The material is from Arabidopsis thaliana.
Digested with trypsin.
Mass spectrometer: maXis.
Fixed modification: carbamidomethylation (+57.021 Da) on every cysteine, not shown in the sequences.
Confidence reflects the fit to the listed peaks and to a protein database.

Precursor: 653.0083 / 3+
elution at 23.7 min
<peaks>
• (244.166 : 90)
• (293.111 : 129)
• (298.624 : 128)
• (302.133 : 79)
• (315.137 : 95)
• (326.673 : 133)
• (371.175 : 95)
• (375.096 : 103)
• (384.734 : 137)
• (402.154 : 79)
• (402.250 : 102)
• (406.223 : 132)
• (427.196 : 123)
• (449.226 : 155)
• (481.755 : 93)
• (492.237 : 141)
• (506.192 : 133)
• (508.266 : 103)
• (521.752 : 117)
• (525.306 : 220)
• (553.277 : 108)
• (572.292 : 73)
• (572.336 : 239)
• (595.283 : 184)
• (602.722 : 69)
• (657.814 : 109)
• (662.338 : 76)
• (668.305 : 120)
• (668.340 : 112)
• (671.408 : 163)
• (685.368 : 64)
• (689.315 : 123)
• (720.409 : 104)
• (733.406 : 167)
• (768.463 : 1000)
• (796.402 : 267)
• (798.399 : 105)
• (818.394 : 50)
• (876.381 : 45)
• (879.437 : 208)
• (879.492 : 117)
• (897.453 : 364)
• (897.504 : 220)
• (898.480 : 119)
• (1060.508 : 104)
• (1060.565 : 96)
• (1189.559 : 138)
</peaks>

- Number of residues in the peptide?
  Peptide length = 17 residues.

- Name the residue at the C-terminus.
  Lysine, K.

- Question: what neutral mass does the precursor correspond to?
  Mass (neutral) 1956.003 Da, computed as (m/z − 1.00728) × 3.

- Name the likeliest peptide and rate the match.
  1) KPM(ox)PTPQTYEPVEAKPK, probability 0.99

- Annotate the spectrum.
  - y2, 244.166
- int. YE, 293.111
- y7^2+, 384.734
- b8^2+, 449.226
- b9-H2O^2+, 521.752
- int. PVEAK, 525.306
- b5-H2O, 553.277
- y5, 572.336
- b10^2+, 595.283
- int. PM(ox)PTPQ, 668.305
- b6, 668.340
- y6, 671.408
- y7, 768.463
- b7, 796.402
- b8-H2O, 879.437
- y8-H2O, 879.492
- b8, 897.453
- y8, 897.504
- b9, 1060.508
- y9, 1060.565
- b10, 1189.559

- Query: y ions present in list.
  y2, y5, y6, y7, y8 and y9.